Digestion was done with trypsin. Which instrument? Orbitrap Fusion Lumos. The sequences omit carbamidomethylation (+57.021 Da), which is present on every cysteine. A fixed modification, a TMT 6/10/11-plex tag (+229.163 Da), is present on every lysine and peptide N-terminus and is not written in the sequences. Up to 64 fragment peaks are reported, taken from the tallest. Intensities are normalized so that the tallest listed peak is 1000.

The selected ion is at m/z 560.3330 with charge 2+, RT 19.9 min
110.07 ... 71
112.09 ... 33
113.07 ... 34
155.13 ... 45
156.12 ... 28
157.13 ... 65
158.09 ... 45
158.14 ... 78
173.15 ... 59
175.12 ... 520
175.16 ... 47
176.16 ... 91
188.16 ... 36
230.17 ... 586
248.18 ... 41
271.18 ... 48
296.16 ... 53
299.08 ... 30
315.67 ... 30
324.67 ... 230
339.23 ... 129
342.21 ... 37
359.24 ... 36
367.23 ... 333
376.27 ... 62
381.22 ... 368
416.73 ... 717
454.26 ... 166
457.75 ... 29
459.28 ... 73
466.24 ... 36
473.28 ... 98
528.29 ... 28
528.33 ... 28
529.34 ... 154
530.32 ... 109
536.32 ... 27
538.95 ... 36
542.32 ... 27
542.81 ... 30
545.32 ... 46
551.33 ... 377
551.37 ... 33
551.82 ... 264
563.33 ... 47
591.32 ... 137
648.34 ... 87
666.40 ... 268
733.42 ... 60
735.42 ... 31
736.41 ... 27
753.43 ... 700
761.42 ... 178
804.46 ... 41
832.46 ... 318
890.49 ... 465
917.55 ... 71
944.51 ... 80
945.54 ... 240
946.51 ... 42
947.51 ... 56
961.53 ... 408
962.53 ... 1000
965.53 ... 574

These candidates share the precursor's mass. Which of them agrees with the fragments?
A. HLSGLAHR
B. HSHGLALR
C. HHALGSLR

B; HSHGLALR. Matched b and y ions: 5 for A, 16 for B and 7 for C.

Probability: 99%
Annotation:
110.07 → Imm-H
112.09 → Imm-R-NH3
158.09 → y1-NH3
175.12 → y1
230.17 → intact tag
271.18 → y2-NH3
315.67 → b4-H2O(2+)
324.67 → b4(2+)
339.23 → a1
342.21 → y3-NH3
359.24 → y3
367.23 → b1
381.22 → b5(2+)
416.73 → b6(2+)
454.26 → b2
473.28 → b7(2+)
529.34 → y5
551.33 → p-H2O(2+)
551.82 → p-NH3(2+)
563.33 → a3
591.32 → b3
648.34 → b4
666.40 → y6
733.42 → a5
735.42 → y7-H2O
736.41 → y7-NH3
753.43 → y7
761.42 → b5
804.46 → a6
832.46 → b6
917.55 → a7
945.54 → b7